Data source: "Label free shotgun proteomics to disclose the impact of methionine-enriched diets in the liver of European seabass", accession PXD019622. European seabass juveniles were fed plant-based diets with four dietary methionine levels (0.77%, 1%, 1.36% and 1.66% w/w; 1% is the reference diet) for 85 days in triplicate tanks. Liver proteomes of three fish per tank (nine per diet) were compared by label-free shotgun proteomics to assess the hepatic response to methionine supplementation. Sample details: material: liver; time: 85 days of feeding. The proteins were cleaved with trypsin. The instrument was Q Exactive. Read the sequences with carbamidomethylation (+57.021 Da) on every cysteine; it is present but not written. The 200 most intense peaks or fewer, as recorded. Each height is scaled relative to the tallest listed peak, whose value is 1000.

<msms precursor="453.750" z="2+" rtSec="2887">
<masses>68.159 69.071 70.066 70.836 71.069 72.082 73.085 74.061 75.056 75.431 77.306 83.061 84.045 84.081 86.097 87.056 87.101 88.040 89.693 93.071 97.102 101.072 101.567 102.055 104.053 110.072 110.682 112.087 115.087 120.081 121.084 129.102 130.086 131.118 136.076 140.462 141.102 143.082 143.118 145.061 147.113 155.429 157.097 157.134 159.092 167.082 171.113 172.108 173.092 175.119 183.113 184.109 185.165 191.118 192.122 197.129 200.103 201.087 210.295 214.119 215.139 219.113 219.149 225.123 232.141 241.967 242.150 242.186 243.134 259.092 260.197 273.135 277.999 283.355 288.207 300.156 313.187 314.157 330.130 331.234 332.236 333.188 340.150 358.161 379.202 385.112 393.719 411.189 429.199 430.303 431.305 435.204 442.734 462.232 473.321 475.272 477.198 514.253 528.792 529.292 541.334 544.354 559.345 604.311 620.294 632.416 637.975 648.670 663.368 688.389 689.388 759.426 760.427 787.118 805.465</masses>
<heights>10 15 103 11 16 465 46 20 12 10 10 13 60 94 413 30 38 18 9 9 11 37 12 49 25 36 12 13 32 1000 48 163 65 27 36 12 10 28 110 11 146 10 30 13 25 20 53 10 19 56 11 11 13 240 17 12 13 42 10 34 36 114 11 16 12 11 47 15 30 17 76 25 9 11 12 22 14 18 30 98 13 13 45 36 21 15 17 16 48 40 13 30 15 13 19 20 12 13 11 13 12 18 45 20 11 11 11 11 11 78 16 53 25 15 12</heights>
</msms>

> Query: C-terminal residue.
The residue is lysine (K).

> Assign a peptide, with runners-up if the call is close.
1. FAEEVALK (prob. 99%)

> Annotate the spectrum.
y1 (147.113) | y2 (260.197) | y3 (331.234) | y4 (430.303) | y5 (559.345) | y6 (688.389) | y7 (759.426) | b2 (219.113) | b4 (477.198) | y1-H2O (129.102) | y1-NH3 (130.086) | y2-H2O (242.186) | y5-H2O (541.334) | a2 (191.118) | int. VA-CO (143.118) | int. VA (171.113) | int. AE-CO (173.092) | int. AE (201.087) | int. EE (259.092) | int. EVA (300.156) | int. AEE (330.130) | int. EEV-H2O (340.150) | int. EEV (358.161) | int. AEEV (429.199) | Imm-V (72.082) | Imm-E-H2O (84.045) | Imm-K-NH3 (84.081) | Imm-L/I (86.097) | Imm-E (102.055) | Imm-F (120.081) | Imm-V iso1 (73.085) | Imm-L/I iso1 (87.101) | Imm-F iso1 (121.084) | a2 iso1 (192.122) | y3 iso1 (332.236) | y4 iso1 (431.305) | y6 iso1 (689.388) | y7 iso1 (760.427)